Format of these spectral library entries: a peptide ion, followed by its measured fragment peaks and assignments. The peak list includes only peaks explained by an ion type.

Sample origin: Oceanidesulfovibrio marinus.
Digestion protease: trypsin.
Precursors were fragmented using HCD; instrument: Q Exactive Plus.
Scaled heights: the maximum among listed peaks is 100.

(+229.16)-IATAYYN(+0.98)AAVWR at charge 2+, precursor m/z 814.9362
602.34/100 y5+
230.17/59 whole tag
343.25/37 b1+
1027.53/33 b7+
175.12/31 y1+
315.26/24 a1+
414.29/21 b2+
586.38/17 b4+
344.17/16 y2-NH3+
749.44/15 b5+
515.34/14 b3+
1286.61/13 y11+
717.37/11 y6+
136.08/10 immonium Y
159.09/10 immonium W
912.50/8 b6+
806.43/8 precursor-H2O++ isotope
1215.58/7 y10+
805.93/6 precursor-H2O++
1169.60/6 b9+
1268.68/6 b10+
361.19/5 y2+
1114.53/5 y9+
1043.49/4 y8+
880.43/4 y7+
Chance of being right: 0.99

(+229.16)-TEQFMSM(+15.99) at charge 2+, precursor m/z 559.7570
253.08/100 y2+
166.05/86 y1+
735.39/73 b4+
588.32/68 b3+
189.09/38 y2-CH4SO+
120.08/34 immonium F
230.17/33 whole tag
866.43/27 b5+
707.39/23 a4+
104.05/22 immonium M
460.26/18 b2+
235.07/15 y2-H2O+
838.43/12 a5+
366.11/8 y3-H2O+
953.46/7 b6+
331.22/7 b1+
101.07/5 immonium Q
384.12/4 y3+
935.45/4 b6-H2O+
925.46/4 a6+
Chance of being right: 0.99

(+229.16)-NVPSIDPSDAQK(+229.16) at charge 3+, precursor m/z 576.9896
443.28/100 b2+
855.48/89 b6+
376.28/75 y1+
504.33/63 y2+
575.37/49 y3+
437.74/46 y6++
627.37/45 b4+
300.12/39 internal-DPS
690.40/38 y4+
185.09/31 internal-PS
344.21/28 b1+
777.43/27 y5+
740.45/27 b5+
415.29/26 a2+
282.11/25 internal-DPS-H2O
874.48/23 y6+
413.20/21 internal-PSID
230.17/20 whole tag
609.36/16 b4-H2O+
157.10/16 internal-PS-CO
487.31/15 y2-NH3+
712.46/14 a5+
371.16/11 internal-PSDA
415.15/10 internal-DPSD
428.74/9 y6-H2O++
229.12/8 internal-ID
213.09/8 internal-DP
429.23/7 y6-NH3++
244.16/6 y2-NH3++
167.08/6 internal-PS-H2O
252.67/5 y2++
759.42/5 y5-H2O+
499.21/5 internal-PSDAQ
486.32/5 y2-H2O+
Chance of being right: 0.99

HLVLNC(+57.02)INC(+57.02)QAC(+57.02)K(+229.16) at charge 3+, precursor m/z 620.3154
536.31/100 y2+
607.34/92 y3+
376.27/68 y1+
133.04/45 immonium C(cam)
737.37/40 b6+
251.15/39 b2+
230.17/35 whole tag
350.22/27 b3+
110.07/27 immonium H
463.30/26 b4+
577.35/25 b5+
369.19/20 b6++
223.15/18 a2+
735.40/18 y4+
275.08/16 internal-NC(+57.02)
332.21/16 b3-H2O+
289.10/16 internal-C(+57.02)Q
268.66/16 y2++
1009.47/15 y6+
850.46/14 b7+
289.18/12 b5++
895.43/11 y5+
718.37/11 y4-NH3+
964.50/10 b8+
562.77/10 b9++
Chance of being right: 0.99

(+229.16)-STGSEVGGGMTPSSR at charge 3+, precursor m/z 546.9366
691.34/100 b5+
446.23/53 y4+
849.39/48 y9+
230.17/21 whole tag
792.36/19 y8+
562.30/18 b4+
663.35/15 a5+
104.05/15 immonium M
175.12/15 y1+
961.48/12 b9+
790.41/11 b6+
475.27/11 b3+
735.34/11 y7+
102.06/11 immonium E
223.62/11 y4++
544.29/11 b4-H2O+
678.32/9 y6+
429.21/8 y4-NH3+
831.38/7 y9-H2O+
847.43/6 b7+
673.33/6 b5-H2O+
349.18/5 y3+
416.19/4 y9-H2O++
274.14/4 y5++
172.07/4 internal-GGG
157.10/4 internal-VG
Chance of being right: 0.99